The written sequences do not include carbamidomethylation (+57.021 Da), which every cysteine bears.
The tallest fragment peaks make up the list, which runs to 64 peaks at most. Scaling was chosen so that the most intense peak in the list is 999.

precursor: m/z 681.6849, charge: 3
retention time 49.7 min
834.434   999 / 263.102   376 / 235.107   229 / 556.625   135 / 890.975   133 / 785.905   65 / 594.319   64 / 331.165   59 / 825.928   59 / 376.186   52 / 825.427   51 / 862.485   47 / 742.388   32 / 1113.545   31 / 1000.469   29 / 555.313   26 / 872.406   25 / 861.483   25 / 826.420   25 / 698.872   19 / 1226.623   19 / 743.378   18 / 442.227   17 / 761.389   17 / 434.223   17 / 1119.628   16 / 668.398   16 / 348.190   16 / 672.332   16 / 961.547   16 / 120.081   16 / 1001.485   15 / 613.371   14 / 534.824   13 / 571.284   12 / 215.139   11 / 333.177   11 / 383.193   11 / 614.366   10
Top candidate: DFLPSSGLLLQEATHTGEK
Estimated confidence: almost certain
Next best: none in contention
PTMs: none; Calculated mass: 2042.0320 Da; Precursor error: +0.4 ppm; Matched intensity: 89%; Cleavages seen: 14 of 18; Observed mass: 2042.033 Da; Residues whose order the peaks leave open: D1-F2, G7-L8, G17-K19
Labelled peaks:
333.177,y3+
434.223,y4+
571.284,y5+
672.332,y6+
743.378,y7+
872.406,y8+
1000.469,y9+
1113.545,y10+
1226.623,y11+
698.872,y13++
742.388,y14++
785.905,y15++
834.434,y16++
556.625,y16+++
890.975,y17++
594.319,y17+++
263.102,b2+
376.186,b3+
825.427,y16-H2O++
825.928,y16-NH3++
235.107,a2+
348.190,a3+
442.227,internal-LQEA
555.313,internal-PSSGLL
120.081,imm F

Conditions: Experimental condition: run type: standard. Peptides were fragmented with HCD. These are synthetic peptides, not a digest.